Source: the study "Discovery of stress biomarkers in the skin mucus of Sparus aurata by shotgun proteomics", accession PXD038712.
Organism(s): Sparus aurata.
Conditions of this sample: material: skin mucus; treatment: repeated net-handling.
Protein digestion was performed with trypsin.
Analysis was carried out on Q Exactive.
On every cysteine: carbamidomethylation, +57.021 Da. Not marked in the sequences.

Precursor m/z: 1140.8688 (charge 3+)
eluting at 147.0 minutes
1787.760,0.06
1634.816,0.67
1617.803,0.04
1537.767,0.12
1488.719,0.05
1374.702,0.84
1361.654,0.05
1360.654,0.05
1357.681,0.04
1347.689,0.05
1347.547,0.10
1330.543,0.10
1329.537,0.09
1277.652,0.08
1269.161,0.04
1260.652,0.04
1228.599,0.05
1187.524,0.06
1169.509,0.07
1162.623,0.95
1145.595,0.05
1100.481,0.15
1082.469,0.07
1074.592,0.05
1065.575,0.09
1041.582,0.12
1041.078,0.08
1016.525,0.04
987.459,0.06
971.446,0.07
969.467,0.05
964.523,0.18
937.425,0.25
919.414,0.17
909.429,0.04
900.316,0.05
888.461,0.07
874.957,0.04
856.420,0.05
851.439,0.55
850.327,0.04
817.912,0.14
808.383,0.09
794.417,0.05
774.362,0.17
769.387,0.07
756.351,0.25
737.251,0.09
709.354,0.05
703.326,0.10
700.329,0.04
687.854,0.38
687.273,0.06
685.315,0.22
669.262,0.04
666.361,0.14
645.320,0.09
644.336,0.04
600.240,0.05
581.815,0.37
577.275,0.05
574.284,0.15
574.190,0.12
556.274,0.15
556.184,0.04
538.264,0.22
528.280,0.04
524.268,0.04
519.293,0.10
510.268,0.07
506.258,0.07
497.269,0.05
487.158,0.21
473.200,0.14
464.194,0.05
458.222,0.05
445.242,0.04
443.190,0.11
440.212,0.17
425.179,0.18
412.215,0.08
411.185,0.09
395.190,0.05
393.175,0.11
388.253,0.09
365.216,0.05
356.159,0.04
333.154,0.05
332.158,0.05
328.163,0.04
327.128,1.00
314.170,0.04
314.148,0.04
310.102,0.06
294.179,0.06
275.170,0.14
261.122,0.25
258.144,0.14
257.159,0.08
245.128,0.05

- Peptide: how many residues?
  Number of residues: 29.

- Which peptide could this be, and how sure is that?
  {"EPFSLEAYYSCPNDLPYPDPTIGQFMIQK": 0.99}

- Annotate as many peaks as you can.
  y(2) (275.170); y(3) (388.253); y(4) (519.293); y(5) (666.361); y(6) (794.417); y(7) (851.439); y(8) (964.523); y(9) (1065.575); y(10) (1162.623); y(10) 2+ (581.815); y(11) (1277.652); y(12) (1374.702); y(12) 2+ (687.854); y(13) (1537.767); y(13) 2+ (769.387); y(14) (1634.816); y(14) 2+ (817.912); b(5) (574.284); b(6) (703.326); b(7) (774.362); b(8) (937.425); b(9) (1100.481); b(10) (1187.524); b(11) (1347.547); y(2)-H2O (257.159); y(2)-NH3 (258.144); y(10)-NH3 (1145.595); y(12)-NH3 (1357.681); y(14)-NH3 (1617.803); b(3)-H2O (356.159); b(4)-H2O (443.190); b(5)-H2O (556.274); b(6)-H2O (685.315); b(7)-H2O (756.351); b(8)-H2O (919.414); b(9)-H2O (1082.469); b(10)-H2O (1169.509); b(11)-H2O (1329.537); a(8) (909.429); int. PF (245.128); int. PY (261.122); int. PFS-H2O (314.148); int. LEA (314.170); int. PND (327.128); int. PFS (332.158); int. GQF (333.154); int. PDPT (411.185); int. PNDL (440.212); int. PFSL (445.242); int. GQFM (464.194); int. PYPD (473.200); int. CPND (487.158); int. PTIGQ (497.269); int. PDPTI (524.268); int. YYSC (574.190); int. PTIGQF (644.336); int. PFSLEA (645.320); int. PNDLPY (700.329); b(11)-H2O 13C (1330.543)